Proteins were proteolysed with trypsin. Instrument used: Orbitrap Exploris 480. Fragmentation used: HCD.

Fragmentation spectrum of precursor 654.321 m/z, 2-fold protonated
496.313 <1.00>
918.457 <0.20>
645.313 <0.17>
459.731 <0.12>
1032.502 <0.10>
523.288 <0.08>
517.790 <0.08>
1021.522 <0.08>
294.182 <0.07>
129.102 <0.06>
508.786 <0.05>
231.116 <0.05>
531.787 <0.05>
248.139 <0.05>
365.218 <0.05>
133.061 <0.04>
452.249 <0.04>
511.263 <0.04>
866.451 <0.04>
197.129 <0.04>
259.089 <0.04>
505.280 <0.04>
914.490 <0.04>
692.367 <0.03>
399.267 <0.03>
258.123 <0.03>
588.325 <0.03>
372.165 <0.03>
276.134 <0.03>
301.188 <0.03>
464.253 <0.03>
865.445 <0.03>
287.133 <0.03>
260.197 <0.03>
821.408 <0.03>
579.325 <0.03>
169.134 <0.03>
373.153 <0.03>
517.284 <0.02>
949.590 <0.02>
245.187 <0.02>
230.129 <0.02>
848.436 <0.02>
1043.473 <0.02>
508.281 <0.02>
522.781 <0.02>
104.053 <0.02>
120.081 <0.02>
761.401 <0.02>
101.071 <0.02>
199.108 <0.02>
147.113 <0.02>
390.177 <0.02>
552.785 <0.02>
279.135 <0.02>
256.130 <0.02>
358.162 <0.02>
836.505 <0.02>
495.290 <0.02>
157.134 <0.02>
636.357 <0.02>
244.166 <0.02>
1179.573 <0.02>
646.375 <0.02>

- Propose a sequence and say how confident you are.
  QFNPEEVYGPK (99%)

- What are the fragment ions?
  101.071  a1
120.081  immonium F
129.102  y1-H2O
147.113  y1
244.166  y2
248.139  a2
258.123  b2-H2O
276.134  b2
301.188  y3
358.162  internal EEV
372.165  b3-H2O
373.153  b3-NH3
390.177  b3
459.731  y8++
464.253  y4
645.313  precursor-H2O++
692.367  y6
821.408  y7
918.457  y8
1032.502  y9
1179.573  y10